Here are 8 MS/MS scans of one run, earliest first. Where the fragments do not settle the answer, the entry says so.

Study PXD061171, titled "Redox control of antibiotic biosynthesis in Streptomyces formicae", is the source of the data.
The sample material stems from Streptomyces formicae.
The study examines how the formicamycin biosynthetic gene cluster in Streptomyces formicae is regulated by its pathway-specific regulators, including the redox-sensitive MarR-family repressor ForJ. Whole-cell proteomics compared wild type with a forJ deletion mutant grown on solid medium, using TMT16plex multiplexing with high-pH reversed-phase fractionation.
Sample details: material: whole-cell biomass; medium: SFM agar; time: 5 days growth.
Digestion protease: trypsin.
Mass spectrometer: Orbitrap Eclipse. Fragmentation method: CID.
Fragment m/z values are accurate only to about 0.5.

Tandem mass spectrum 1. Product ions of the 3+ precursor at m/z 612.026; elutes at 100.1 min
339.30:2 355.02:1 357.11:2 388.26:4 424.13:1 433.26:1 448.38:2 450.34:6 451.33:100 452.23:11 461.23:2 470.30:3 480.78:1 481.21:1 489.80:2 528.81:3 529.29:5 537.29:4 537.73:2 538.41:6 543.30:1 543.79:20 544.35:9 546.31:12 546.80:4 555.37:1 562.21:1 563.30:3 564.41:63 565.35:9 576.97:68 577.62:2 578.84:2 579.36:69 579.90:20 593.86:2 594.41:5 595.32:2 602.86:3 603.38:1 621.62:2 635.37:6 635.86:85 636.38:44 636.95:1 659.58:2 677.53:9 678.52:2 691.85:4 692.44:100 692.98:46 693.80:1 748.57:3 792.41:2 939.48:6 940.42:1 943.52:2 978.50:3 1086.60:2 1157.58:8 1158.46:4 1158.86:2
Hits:
* [+304.2071]-VGDDTFFAILK[+304.2071] (99%)
Peak annotations:
339.30 2 y3++
355.02 1 unassigned
357.11 2 unassigned
388.26 4 unassigned
424.13 1 unassigned
433.26 1 unassigned
448.38 2 unassigned
450.34 6 unassigned
451.33 100 y1
452.23 11 y1 M+1
461.23 2 unassigned
470.30 3 b6++
480.78 1 unassigned
481.21 1 unassigned
489.80 2 unassigned
528.81 3 unassigned
529.29 5 unassigned
537.29 4 unassigned
537.73 2 unassigned
538.41 6 unassigned
543.30 1 unassigned
543.79 20 b7++
544.35 9 unassigned
546.31 12 y2-H2O
546.80 4 unassigned
555.37 1 unassigned
562.21 1 unassigned
563.30 3 unassigned
564.41 63 y2
565.35 9 y2 M+1
576.97 68 unassigned
577.62 2 unassigned
578.84 2 unassigned
579.36 69 b8++
579.90 20 unassigned
593.86 2 unassigned
594.41 5 unassigned
595.32 2 unassigned
602.86 3 unassigned
603.38 1 unassigned
621.62 2 unassigned
635.37 6 unassigned
635.86 85 b9++
636.38 44 unassigned
636.95 1 unassigned
659.58 2 unassigned
677.53 9 y3
678.52 2 unassigned
691.85 4 unassigned
692.44 100 b10++
692.98 46 unassigned
693.80 1 unassigned
748.57 3 y4
792.41 2 b5
939.48 6 b6
940.42 1 b6 M+1
943.52 2 unassigned
978.50 3 unassigned
1086.60 2 b7
1157.58 8 b8
1158.46 4 b8 M+1
1158.86 2 unassigned

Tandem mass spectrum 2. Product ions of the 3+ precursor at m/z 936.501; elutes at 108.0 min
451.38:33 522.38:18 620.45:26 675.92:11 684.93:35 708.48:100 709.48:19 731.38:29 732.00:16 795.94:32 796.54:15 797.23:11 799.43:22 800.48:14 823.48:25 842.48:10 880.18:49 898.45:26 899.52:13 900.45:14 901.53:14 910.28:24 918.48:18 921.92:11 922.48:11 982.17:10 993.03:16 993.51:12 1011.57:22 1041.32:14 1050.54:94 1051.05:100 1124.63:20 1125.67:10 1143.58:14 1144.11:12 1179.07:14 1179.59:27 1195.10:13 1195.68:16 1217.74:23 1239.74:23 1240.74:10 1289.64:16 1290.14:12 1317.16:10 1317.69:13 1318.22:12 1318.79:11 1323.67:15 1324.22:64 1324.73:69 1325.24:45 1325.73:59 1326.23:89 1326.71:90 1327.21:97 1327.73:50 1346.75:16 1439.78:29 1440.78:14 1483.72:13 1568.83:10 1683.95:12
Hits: no reliable match

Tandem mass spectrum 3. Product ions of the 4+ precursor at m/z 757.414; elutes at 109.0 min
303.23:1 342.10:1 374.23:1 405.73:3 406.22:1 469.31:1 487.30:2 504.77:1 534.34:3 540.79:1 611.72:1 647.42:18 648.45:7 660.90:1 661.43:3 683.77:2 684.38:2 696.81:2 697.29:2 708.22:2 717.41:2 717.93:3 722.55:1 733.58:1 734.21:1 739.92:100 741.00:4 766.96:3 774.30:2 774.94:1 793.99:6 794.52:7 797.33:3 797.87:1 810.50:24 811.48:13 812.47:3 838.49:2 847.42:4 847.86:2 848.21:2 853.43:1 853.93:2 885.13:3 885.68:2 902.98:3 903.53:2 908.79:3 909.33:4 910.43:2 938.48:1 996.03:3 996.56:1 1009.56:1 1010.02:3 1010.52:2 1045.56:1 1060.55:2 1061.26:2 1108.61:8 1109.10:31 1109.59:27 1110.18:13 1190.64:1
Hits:
* [+304.2071]-TAGLYPEDAEQ[+0.9840]LLLQAAAHLELAGAR (45%)
* [+304.2071]-TAGLYPEDAEQLLLQAAAHLELAGAR with an M+1 precursor (35%)
* [+304.2071]-TAGLYPEDAEQLLLQ[+0.9840]AAAHLELAGAR (5%)
Either deamidation, or the instrument picked a heavier isotope.
Peak annotations, taking the likeliest candidate:
303.23 1 unassigned
342.10 1 unassigned
374.23 1 unassigned
405.73 3 unassigned
406.22 1 unassigned
469.31 1 unassigned
487.30 2 unassigned
504.77 1 unassigned
534.34 3 b3
540.79 1 unassigned
611.72 1 unassigned
647.42 18 b4
648.45 7 b4 M+1
660.90 1 unassigned
661.43 3 unassigned
683.77 2 unassigned
684.38 2 unassigned
696.81 2 unassigned
697.29 2 unassigned
708.22 2 unassigned
717.41 2 unassigned
717.93 3 unassigned
722.55 1 unassigned
733.58 1 unassigned
734.21 1 unassigned
739.92 100 y21+++
741.00 4 unassigned
766.96 3 unassigned
774.30 2 y15++
774.94 1 unassigned
793.99 6 unassigned
794.52 7 unassigned
797.33 3 unassigned
797.87 1 unassigned
810.50 24 b5
811.48 13 b5 M+1
812.47 3 unassigned
838.49 2 y16++
847.42 4 unassigned
847.86 2 unassigned
848.21 2 unassigned
853.43 1 unassigned
853.93 2 unassigned
885.13 3 unassigned
885.68 2 unassigned
902.98 3 y17++
903.53 2 unassigned
908.79 3 unassigned
909.33 4 unassigned
910.43 2 unassigned
938.48 1 unassigned
996.03 3 y19++
996.56 1 unassigned
1009.56 1 unassigned
1010.02 3 b16++
1010.52 2 unassigned
1045.56 1 unassigned
1060.55 2 y20++
1061.26 2 unassigned
1108.61 8 unassigned
1109.10 31 y21++
1109.59 27 unassigned
1110.18 13 unassigned
1190.64 1 unassigned

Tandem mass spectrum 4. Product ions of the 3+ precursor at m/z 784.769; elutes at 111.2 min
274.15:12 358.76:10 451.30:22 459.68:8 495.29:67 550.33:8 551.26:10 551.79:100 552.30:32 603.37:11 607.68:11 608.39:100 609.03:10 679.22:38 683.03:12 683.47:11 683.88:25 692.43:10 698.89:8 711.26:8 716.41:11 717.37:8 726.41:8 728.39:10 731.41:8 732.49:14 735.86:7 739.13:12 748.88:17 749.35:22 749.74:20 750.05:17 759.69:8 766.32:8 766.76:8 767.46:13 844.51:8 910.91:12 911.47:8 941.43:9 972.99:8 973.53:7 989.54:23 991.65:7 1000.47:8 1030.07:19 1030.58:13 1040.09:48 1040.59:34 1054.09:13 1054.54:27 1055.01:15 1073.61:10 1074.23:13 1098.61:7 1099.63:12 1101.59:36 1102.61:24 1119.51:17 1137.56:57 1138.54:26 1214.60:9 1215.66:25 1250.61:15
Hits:
* [+304.2071]-GALGLSDAILPVYLEEISST (90%)
Peak annotations:
274.15 12 unassigned
358.76 10 unassigned
451.30 22 unassigned
459.68 8 unassigned
495.29 67 b8++
550.33 8 unassigned
551.26 10 unassigned
551.79 100 b9++
552.30 32 unassigned
603.37 11 b4
607.68 11 unassigned
608.39 100 b10++
609.03 10 unassigned
679.22 38 unassigned
683.03 12 unassigned
683.47 11 unassigned
683.88 25 unassigned
692.43 10 unassigned
698.89 8 unassigned
711.26 8 unassigned
716.41 11 b5
717.37 8 unassigned
726.41 8 unassigned
728.39 10 unassigned
731.41 8 unassigned
732.49 14 unassigned
735.86 7 unassigned
739.13 12 unassigned
748.88 17 unassigned
749.35 22 unassigned
749.74 20 unassigned
750.05 17 unassigned
759.69 8 unassigned
766.32 8 y14-H2O++
766.76 8 unassigned
767.46 13 unassigned
844.51 8 b14++
910.91 12 unassigned
911.47 8 unassigned
941.43 9 y8
972.99 8 unassigned
973.53 7 b16++
989.54 23 b8
991.65 7 unassigned
1000.47 8 unassigned
1030.07 19 b17++
1030.58 13 unassigned
1040.09 48 unassigned
1040.59 34 y9
1054.09 13 unassigned
1054.54 27 unassigned
1055.01 15 unassigned
1073.61 10 b18++
1074.23 13 unassigned
1098.61 7 unassigned
1099.63 12 unassigned
1101.59 36 unassigned
1102.61 24 unassigned
1119.51 17 y10-H2O
1137.56 57 y10
1138.54 26 y10 M+1
1214.60 9 unassigned
1215.66 25 b10
1250.61 15 y11

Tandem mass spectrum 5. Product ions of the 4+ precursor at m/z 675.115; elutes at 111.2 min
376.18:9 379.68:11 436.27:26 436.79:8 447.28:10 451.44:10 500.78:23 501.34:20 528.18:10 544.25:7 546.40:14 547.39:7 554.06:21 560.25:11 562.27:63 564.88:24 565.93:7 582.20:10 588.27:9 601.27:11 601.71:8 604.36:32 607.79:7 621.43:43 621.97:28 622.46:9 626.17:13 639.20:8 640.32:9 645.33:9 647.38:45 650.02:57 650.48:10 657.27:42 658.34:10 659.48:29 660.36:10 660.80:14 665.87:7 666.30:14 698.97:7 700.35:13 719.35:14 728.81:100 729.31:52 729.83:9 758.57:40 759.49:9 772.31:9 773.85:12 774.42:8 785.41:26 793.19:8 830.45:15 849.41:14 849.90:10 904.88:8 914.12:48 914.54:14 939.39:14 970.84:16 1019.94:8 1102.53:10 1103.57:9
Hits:
* [+304.2071]-AVLAVIEQIGPELVGYDATEQR with a sodium ion in place of a proton (+21.982 Da) (unlocalised) (90%)
Peak annotations:
376.18 9 b1
379.68 11 unassigned
436.27 26 unassigned
436.79 8 unassigned
447.28 10 a2
451.44 10 unassigned
500.78 23 unassigned
501.34 20 unassigned
528.18 10 unassigned
544.25 7 unassigned
546.40 14 unassigned
547.39 7 unassigned
554.06 21 unassigned
560.25 11 unassigned
562.27 63 unassigned
564.88 24 unassigned
565.93 7 unassigned
582.20 10 unassigned
588.27 9 b3
601.27 11 unassigned
601.71 8 unassigned
604.36 32 y5
607.79 7 unassigned
621.43 43 b9++
621.97 28 unassigned
622.46 9 unassigned
626.17 13 unassigned
639.20 8 unassigned
640.32 9 unassigned
645.33 9 unassigned
647.38 45 unassigned
650.02 57 b10++
650.48 10 unassigned
657.27 42 unassigned
658.34 10 unassigned
659.48 29 b4
660.36 10 b4 M+1
660.80 14 unassigned
665.87 7 unassigned
666.30 14 unassigned
698.97 7 unassigned
700.35 13 y12++
719.35 14 y6
728.81 100 y13++
729.31 52 unassigned
729.83 9 unassigned
758.57 40 b5
759.49 9 b5 M+1
772.31 9 unassigned
773.85 12 unassigned
774.42 8 unassigned
785.41 26 y14++
793.19 8 unassigned
830.45 15 b13++
849.41 14 y15++
849.90 10 unassigned
904.88 8 y16-H2O++
914.12 48 y16++
914.54 14 unassigned
939.39 14 y8
970.84 16 y17++
1019.94 8 y18++
1102.53 10 unassigned
1103.57 9 unassigned

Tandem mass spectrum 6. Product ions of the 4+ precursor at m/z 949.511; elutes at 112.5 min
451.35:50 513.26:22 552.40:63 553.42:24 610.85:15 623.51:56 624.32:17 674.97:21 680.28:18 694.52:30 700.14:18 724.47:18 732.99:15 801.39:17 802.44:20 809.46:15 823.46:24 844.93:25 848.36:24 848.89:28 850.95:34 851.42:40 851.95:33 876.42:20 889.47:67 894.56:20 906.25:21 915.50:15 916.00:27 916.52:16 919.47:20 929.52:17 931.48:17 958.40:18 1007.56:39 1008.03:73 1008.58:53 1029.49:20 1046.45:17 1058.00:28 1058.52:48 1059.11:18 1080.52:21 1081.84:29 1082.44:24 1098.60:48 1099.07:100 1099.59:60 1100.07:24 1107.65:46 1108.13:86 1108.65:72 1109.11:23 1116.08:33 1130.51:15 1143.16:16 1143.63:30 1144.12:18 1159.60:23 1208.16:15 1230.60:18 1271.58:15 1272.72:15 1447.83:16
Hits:
* [+304.2071]-RGDNAPM[+15.9949]AIIELVEALTVAQEATGEAEAATK[+304.2071] with an M+1 precursor (95%)
Peak annotations:
451.35 50 y1
513.26 22 unassigned
552.40 63 y2
553.42 24 y2 M+1
610.85 15 unassigned
623.51 56 y3
624.32 17 y3 M+1
674.97 21 unassigned
680.28 18 unassigned
694.52 30 y4
700.14 18 unassigned
724.47 18 unassigned
732.99 15 unassigned
801.39 17 b5-NH3 or b12++
802.44 20 unassigned
809.46 15 unassigned
823.46 24 y5
844.93 25 unassigned
848.36 24 unassigned
848.89 28 unassigned
850.95 34 unassigned
851.42 40 b13++
851.95 33 unassigned
876.42 20 unassigned
889.47 67 unassigned
894.56 20 y6
906.25 21 unassigned
915.50 15 b6
916.00 27 unassigned
916.52 16 unassigned
919.47 20 unassigned
929.52 17 unassigned
931.48 17 unassigned
958.40 18 unassigned
1007.56 39 unassigned
1008.03 73 b16++
1008.58 53 unassigned
1029.49 20 unassigned
1046.45 17 unassigned
1058.00 28 unassigned
1058.52 48 b17++
1059.11 18 unassigned
1080.52 21 y8
1081.84 29 unassigned
1082.44 24 unassigned
1098.60 48 b18-H2O++
1099.07 100 unassigned
1099.59 60 unassigned
1100.07 24 unassigned
1107.65 46 b18++
1108.13 86 unassigned
1108.65 72 unassigned
1109.11 23 unassigned
1116.08 33 unassigned
1130.51 15 unassigned
1143.16 16 b19++
1143.63 30 unassigned
1144.12 18 unassigned
1159.60 23 unassigned
1208.16 15 unassigned
1230.60 18 unassigned
1271.58 15 b21++
1272.72 15 unassigned
1447.83 16 unassigned

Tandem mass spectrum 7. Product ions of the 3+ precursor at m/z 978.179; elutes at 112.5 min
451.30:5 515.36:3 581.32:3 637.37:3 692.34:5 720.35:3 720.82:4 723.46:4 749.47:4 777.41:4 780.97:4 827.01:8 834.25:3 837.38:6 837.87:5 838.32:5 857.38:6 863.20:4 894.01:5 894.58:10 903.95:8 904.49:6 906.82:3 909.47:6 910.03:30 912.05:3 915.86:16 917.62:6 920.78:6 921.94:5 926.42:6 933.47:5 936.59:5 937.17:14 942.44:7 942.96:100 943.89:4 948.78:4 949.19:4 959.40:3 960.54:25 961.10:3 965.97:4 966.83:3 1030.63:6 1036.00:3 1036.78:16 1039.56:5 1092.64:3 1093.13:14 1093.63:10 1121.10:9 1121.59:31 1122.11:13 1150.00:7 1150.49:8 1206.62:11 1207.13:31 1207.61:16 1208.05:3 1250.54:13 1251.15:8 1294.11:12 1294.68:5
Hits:
* [+304.2071]-DPATVTSALGDLDLLFHLGGNSSGTVA (90%)
Peak annotations:
451.30 5 unassigned
515.36 3 unassigned
581.32 3 unassigned
637.37 3 unassigned
692.34 5 y8
720.35 3 unassigned
720.82 4 unassigned
723.46 4 unassigned
749.47 4 y9
777.41 4 unassigned
780.97 4 unassigned
827.01 8 unassigned
834.25 3 unassigned
837.38 6 unassigned
837.87 5 unassigned
838.32 5 unassigned
857.38 6 unassigned
863.20 4 unassigned
894.01 5 unassigned
894.58 10 unassigned
903.95 8 unassigned
904.49 6 unassigned
906.82 3 unassigned
909.47 6 unassigned
910.03 30 unassigned
912.05 3 unassigned
915.86 16 unassigned
917.62 6 unassigned
920.78 6 unassigned
921.94 5 unassigned
926.42 6 unassigned
933.47 5 unassigned
936.59 5 unassigned
937.17 14 unassigned
942.44 7 unassigned
942.96 100 unassigned
943.89 4 unassigned
948.78 4 unassigned
949.19 4 unassigned
959.40 3 unassigned
960.54 25 unassigned
961.10 3 unassigned
965.97 4 unassigned
966.83 3 unassigned
1030.63 6 unassigned
1036.00 3 unassigned
1036.78 16 unassigned
1039.56 5 unassigned
1092.64 3 b18++
1093.13 14 unassigned
1093.63 10 unassigned
1121.10 9 unassigned
1121.59 31 b19++
1122.11 13 unassigned
1150.00 7 unassigned
1150.49 8 unassigned
1206.62 11 unassigned
1207.13 31 b21++
1207.61 16 unassigned
1208.05 3 unassigned
1250.54 13 b22++
1251.15 8 unassigned
1294.11 12 b23++
1294.68 5 unassigned

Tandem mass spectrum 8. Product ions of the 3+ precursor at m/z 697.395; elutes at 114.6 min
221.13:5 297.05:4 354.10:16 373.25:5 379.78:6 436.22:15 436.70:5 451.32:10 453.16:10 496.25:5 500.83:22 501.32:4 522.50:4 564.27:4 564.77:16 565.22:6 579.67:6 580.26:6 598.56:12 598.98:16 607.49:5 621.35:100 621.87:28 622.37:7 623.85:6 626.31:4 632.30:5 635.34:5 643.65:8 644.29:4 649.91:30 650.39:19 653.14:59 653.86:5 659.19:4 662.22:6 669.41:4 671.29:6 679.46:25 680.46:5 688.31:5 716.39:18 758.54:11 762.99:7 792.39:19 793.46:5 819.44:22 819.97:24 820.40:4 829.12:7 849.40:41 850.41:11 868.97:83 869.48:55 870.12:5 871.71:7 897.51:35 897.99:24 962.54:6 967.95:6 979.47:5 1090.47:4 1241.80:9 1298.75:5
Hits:
* [+304.2071]-AVLAVIEQIGPELVGYD (90%)
Peak annotations:
221.13 5 unassigned
297.05 4 y2
354.10 16 y3
373.25 5 unassigned
379.78 6 unassigned
436.22 15 unassigned
436.70 5 unassigned
451.32 10 unassigned
453.16 10 y4
496.25 5 unassigned
500.83 22 b7++
501.32 4 unassigned
522.50 4 unassigned
564.27 4 unassigned
564.77 16 b8++
565.22 6 unassigned
579.67 6 unassigned
580.26 6 unassigned
598.56 12 unassigned
598.98 16 unassigned
607.49 5 unassigned
621.35 100 b9++
621.87 28 unassigned
622.37 7 unassigned
623.85 6 unassigned
626.31 4 unassigned
632.30 5 unassigned
635.34 5 unassigned
643.65 8 unassigned
644.29 4 unassigned
649.91 30 b10++
650.39 19 unassigned
653.14 59 unassigned
653.86 5 unassigned
659.19 4 unassigned
662.22 6 unassigned
669.41 4 unassigned
671.29 6 unassigned
679.46 25 unassigned
680.46 5 unassigned
688.31 5 unassigned
716.39 18 unassigned
758.54 11 b5
762.99 7 b12++
792.39 19 y7
793.46 5 y7 M+1
819.44 22 unassigned
819.97 24 b13++
820.40 4 unassigned
829.12 7 unassigned
849.40 41 y8
850.41 11 y8 M+1
868.97 83 b14++
869.48 55 unassigned
870.12 5 unassigned
871.71 7 b6
897.51 35 b15++
897.99 24 unassigned
962.54 6 y9
967.95 6 unassigned
979.47 5 unassigned
1090.47 4 y10
1241.80 9 b9
1298.75 5 b10